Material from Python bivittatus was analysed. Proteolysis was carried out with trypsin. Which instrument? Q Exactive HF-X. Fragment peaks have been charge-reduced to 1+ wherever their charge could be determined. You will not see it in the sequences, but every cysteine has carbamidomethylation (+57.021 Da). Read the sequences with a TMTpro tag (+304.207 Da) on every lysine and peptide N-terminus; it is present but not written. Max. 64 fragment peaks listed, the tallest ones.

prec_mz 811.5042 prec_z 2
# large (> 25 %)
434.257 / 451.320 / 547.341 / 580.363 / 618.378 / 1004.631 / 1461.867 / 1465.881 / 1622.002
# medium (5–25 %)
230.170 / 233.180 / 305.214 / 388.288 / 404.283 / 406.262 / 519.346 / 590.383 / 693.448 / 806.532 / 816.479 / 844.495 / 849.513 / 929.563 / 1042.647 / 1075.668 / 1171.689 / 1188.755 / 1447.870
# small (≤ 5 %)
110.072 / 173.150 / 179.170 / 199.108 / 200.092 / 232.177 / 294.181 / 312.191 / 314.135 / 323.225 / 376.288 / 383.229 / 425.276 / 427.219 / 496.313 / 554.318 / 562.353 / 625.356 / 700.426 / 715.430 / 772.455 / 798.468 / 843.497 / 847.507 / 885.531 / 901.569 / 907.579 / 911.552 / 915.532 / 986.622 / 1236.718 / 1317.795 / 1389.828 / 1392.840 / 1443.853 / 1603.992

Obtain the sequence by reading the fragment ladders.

Precursor: m/z 811.5042; charge: 2+; neutral mass: 1620.994 Da.

y ions, from the C-terminus, starting at water plus a proton (19.018):
y1 451.320: +432.302 = K(+304.21)
y2 580.363: +129.043 = E
y3 693.448: +113.085 = L/I
y4 806.532: +113.084 = L/I
y5 907.579: +101.047 = T
y6 1004.631: +97.052 = P
y7 1075.668: +71.037 = A
y8 1188.755: +113.087 = L/I
Mass difference, last y ion to MH+: 433.25 = E with the terminal +304.21

b ladder as read from the N-terminus, with a proton (1.007) as the base:
b1 434.257: +433.250 = E with the terminal +304.21
b2 547.341: +113.084 = L/I
b3 618.378: +71.037 = A
b4 715.430: +97.052 = P
b5 816.479: +101.049 = T
b6 929.563: +113.084 = L/I
b7 1042.647: +113.084 = L/I
b8 1171.689: +129.042 = E
From the last b ion to the whole peptide (MH+ - H2O): 432.30 = K(+304.21)

Result: EIAPTLIEK, 1620.995 Da (calculated). Caveat: nothing in these steps tells L from I.

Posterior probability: 99%
Peak labels:
199.108,internal PT
294.181,internal PTL-H2O
305.214,whole tag
312.191,internal PTL
383.229,internal IAPT
406.262,a1
425.276,internal PTLI
434.257,b1
451.320,y1
519.346,a2
547.341,b2
554.318,internal PTLIE
562.353,y2-H2O
580.363,y2
590.383,a3
618.378,b3
693.448,y3
715.430,b4
798.468,b5-H2O
806.532,y4
816.479,b5
901.569,a6
907.579,y5
911.552,b6-H2O
929.563,b6
986.622,y6-H2O
1004.631,y6
1042.647,b7
1075.668,y7
1171.689,b8
1188.755,y8
1622.002,precursor